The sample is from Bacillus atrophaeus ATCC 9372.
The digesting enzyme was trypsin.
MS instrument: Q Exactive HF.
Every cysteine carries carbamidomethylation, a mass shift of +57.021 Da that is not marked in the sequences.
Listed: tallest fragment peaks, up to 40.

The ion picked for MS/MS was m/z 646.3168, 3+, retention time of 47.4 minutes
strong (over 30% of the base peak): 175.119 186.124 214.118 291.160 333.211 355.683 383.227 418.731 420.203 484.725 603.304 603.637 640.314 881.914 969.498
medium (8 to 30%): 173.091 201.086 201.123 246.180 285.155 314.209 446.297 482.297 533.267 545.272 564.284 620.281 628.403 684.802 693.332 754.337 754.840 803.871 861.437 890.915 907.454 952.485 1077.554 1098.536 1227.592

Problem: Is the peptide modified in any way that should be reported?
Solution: None to report.

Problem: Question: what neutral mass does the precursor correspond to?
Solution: 1935.929 Da, i.e. (m/z − 1.00728) × 3.

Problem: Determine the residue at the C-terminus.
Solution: Arginine [R].

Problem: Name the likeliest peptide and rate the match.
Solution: EALVREGVDEEESYRR [0.99]

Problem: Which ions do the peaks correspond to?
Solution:
ion	m/z
y1 +R	175.119
y4++ +SYR	291.160
y5++ +E	355.683
y6++ +E	420.203
y7++ +E	484.725
y10++ +GVD	620.281
y11++ +E	684.802
y15+++	603.304
b2 +EA	201.086
b9	969.498
b10 +E	1098.536
b11 +E	1227.592
b14++ +ESY	803.871
b15++ +R	881.914
y4-NH3	564.284
y5-NH3	693.332
y12-NH3++	754.337
b8-H2O++	418.731
b9-NH3	952.485
a2	173.091
precursor-H2O+++	640.314
y15+++ M+1	603.637
y12-NH3++ M+1	754.840